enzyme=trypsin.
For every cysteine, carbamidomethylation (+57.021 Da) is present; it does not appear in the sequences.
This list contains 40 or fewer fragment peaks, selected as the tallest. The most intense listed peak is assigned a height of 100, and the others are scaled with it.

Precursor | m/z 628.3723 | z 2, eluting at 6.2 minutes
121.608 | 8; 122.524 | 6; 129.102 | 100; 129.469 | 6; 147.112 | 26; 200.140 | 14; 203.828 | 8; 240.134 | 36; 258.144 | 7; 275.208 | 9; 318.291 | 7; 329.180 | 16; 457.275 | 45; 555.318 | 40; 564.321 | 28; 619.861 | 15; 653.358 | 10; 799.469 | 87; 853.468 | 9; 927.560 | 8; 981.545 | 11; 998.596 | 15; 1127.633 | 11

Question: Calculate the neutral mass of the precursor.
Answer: 1254.730 Da, from (m/z − 1.00728) × 2.

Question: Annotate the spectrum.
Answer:
y1 +K	147.112
y2 +K	275.208
y7	799.469
y8 +K	927.560
y9 +A	998.596
y10 +E	1127.633
y10^2	564.321
b2 +KE	258.144
b3 +A	329.180
b4 +K	457.275
b8	853.468
b9 +Q	981.545
b10^2 +K	555.318
y1-H2O	129.102
b2-H2O	240.134
precursor-NH3^2	619.861
internal-AK	200.140
internal-PAVEQK	653.358

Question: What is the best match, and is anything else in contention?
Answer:
- KEAKPAVEQKK (0.99)

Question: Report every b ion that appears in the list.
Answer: b2, b3, b4, b8, b9 and b10.

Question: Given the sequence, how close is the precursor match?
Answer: m/z (calc) = 628.3721; error = +0.4 ppm.